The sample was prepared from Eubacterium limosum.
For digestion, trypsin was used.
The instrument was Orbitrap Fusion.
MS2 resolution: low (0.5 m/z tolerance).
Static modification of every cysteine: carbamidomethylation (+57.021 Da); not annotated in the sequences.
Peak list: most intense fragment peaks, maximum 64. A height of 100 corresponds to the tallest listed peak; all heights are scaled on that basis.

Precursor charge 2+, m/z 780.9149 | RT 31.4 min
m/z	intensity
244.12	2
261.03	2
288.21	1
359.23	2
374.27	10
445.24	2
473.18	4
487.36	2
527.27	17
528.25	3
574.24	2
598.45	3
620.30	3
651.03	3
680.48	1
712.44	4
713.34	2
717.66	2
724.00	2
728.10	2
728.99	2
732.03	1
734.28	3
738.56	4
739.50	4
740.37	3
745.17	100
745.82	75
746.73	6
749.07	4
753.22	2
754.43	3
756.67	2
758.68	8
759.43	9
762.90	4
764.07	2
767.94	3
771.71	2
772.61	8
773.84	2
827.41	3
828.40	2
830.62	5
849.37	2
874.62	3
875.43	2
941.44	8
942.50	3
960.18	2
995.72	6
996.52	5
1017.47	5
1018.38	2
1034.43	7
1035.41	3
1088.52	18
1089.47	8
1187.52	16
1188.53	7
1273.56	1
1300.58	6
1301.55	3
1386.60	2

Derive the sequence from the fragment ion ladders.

Neutral mass 1559.815 Da (precursor m/z 780.9149, 2+).

Beginning at water plus a proton (19.018), read the y ions from the C-terminus:
y? 359.23: +340.21 = a gap (residues unknown)
y? 527.27: +168.04 = maybe A + P; order not shown
y? 598.45: +71.18 = A
y? 712.44: +113.99 = N
y? 827.41: +114.97 = D
y? 941.44: +114.03 = N
y? 1088.52: +147.08 = F
y? 1187.52: +99.00 = V
y? 1300.58: +113.06 = L/I
From the last y ion to the whole peptide (MH+): 260.24 = maybe E + M, or F + L/I, or L/I + M(+15.99), or P + Y; order not shown

b ladder as read from the N-terminus, with a proton (1.007) as the base:
b2 261.03: +260.02 = maybe E + M, or F + L/I, or L/I + M(+15.99), or P + Y; order not shown
b3 374.27: +113.24 = L/I
b4 473.18: +98.91 = V
b5 620.30: +147.12 = F
b6 734.28: +113.98 = N
b7 849.37: +115.09 = D
b9 1034.43: +185.06 = maybe A + N, or G + K/Q; order not shown
b? 1273.56: +239.13 = a gap (residues unknown)
b? 1386.60: +113.04 = L/I
From the last b ion up to MH+ less water: 156.21 = R

Joining the ladders at b 1273.56 and y 359.23: 70.96 = A

From these steps alone: {260.02}LVFNDNA{168.04}ALR. Each L may be isoleucine.

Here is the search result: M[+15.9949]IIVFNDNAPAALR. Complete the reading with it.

- M[+15.9949]I: calculated 260.119, observed 260.02
- PA: calculated 168.090, observed 168.04
The peptide's calculated mass is 1559.813 Da.

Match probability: 0.99
Ion assignments: 359.23 [y3+] | 527.27 [y5+] | 598.45 [y6+] | 712.44 [y7+] | 827.41 [y8+] | 941.44 [y9+] | 1088.52 [y10+] | 1187.52 [y11+] | 1300.58 [y12+] | 651.03 [y12++] | 261.03 [b2+] | 374.27 [b3+] | 473.18 [b4+] | 620.30 [b5+] | 734.28 [b6+] | 849.37 [b7+] | 1034.43 [b9+] | 1273.56 [b12+] | 1386.60 [b13+] | 1017.47 [b9-NH3+] | 772.61 [prec-NH3++] | 528.25 [y5+ isotope] | 713.34 [y7+ isotope] | 828.40 [y8+ isotope] | 942.50 [y9+ isotope] | 1018.38 [b9-NH3+ isotope] | 1035.41 [b9+ isotope] | 1089.47 [y10+ isotope] | 1188.53 [y11+ isotope] | 1301.55 [y12+ isotope]